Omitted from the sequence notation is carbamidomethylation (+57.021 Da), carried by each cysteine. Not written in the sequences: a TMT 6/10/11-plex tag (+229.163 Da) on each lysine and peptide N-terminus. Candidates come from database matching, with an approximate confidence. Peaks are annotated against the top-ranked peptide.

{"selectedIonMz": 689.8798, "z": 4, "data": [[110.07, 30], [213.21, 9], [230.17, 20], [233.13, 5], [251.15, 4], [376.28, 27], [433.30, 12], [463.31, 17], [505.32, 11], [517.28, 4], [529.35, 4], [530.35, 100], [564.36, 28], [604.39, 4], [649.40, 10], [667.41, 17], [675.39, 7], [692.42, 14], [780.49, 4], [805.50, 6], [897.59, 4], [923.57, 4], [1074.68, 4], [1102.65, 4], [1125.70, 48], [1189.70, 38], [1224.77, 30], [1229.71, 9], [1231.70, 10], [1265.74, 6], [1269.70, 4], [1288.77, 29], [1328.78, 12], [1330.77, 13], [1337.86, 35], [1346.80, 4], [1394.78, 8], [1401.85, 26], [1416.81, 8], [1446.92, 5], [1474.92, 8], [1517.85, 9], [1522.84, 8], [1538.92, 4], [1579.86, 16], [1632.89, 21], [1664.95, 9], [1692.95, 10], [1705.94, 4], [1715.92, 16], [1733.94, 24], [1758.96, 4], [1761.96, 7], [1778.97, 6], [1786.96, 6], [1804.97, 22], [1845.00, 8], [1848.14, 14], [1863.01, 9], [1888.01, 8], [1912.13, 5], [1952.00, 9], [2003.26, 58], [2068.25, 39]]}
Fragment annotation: 230.17: cleaved tag; 376.28: y1; 463.31: y2; 517.28: b3; 564.36: y3; 675.39: y4-NH3; 692.42: y4; 805.50: y5; 1102.65: b6; 1231.70: b7; 1330.77: b8; 1632.89: b11; 1705.94: a12; 1715.92: b12-H2O; 1733.94: b12; 1786.96: b13-H2O; 1804.97: b13; 1888.01: b14-CH4SO; 1952.00: b14
Sequences that fit:
1. SAELN(+0.98)KEVSTNTAM(+15.99)IQTSK (0.95)
Modifications: deamidation on N5 and oxidation on M14; Chemical formula: C108[13C]12H205N26[15N]3O41S; Calculated mass: 2755.4882 Da; Precursor error: +0.7 ppm; Intensity explained: 27%; Bond coverage: 12 of 18; From protein: Keratin, type I cytoskeletal 13 (KRT13, P13646); Location: 300-318; Organism: Homo sapiens; Precursor neutral mass: 2755.490 Da; Order not fixed by the main ion series: S1-E3, L4-K6, S9-N11

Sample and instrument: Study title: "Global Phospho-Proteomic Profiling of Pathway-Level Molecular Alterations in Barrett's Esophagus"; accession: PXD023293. The analysed material came from Homo sapiens. Sample details: material: esophageal biopsy; multiplexed: Barrett's esophagus, paired adjacent normal and non-Barrett's control biopsies. Digestion enzyme: trypsin. Instrument: Q Exactive HF-X. Fragment m/z values are singly charged equivalents where a charge could be assigned, and as recorded otherwise.